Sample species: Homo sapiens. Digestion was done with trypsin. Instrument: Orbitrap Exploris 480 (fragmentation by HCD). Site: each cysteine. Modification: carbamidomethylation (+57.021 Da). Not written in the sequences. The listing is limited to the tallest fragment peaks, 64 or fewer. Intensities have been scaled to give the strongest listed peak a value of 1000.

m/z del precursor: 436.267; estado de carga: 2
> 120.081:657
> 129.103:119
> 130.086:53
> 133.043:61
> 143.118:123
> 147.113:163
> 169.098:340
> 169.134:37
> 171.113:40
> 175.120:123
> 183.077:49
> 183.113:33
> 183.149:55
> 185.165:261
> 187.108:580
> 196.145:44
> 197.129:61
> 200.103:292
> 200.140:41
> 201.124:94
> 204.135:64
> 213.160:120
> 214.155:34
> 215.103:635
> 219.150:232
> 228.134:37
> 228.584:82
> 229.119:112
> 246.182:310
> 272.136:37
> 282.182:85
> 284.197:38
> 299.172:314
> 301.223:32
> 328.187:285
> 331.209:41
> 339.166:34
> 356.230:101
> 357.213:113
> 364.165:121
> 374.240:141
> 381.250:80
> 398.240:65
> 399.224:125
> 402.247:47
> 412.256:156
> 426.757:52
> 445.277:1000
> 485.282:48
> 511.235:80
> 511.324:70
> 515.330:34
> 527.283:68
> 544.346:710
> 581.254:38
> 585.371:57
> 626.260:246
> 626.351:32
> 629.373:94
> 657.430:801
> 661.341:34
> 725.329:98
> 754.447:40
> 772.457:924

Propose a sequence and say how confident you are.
{"VDLVAQVK": 0.99}

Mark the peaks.
- 129.103: y1-H2O
- 130.086: y1-NH3
- 143.118: internal VA-CO
- 147.113: y1
- 171.113: internal VA
- 185.165: internal LV-CO
- 187.108: a2
- 200.103: internal AQ
- 200.140: internal QV-CO
- 201.124: internal DL-CO
- 213.160: internal LV
- 215.103: b2
- 228.134: internal QV
- 229.119: internal DL
- 246.182: y2
- 284.197: internal LVA
- 299.172: internal VAQ
- 328.187: b3
- 356.230: y3-H2O
- 357.213: y3-NH3
- 374.240: y3
- 398.240: internal VAQV
- 399.224: internal DLVA
- 412.256: internal LVAQ
- 445.277: y4
- 544.346: y5
- 626.351: b6
- 657.430: y6
- 754.447: y7-H2O
- 772.457: y7

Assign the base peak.
m/z 445.277: y4, the last 4 residues (AQVK), charge 1+.

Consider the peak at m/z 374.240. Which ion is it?
m/z: 374.240 | Ion: y3 | Description: the last 3 residues (QVK), charge 1+

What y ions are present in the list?
y1, y2, y3, y4, y5, y6 and y7.

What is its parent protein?
Pericentrin (PCNT, O95613), residues 2064 to 2071.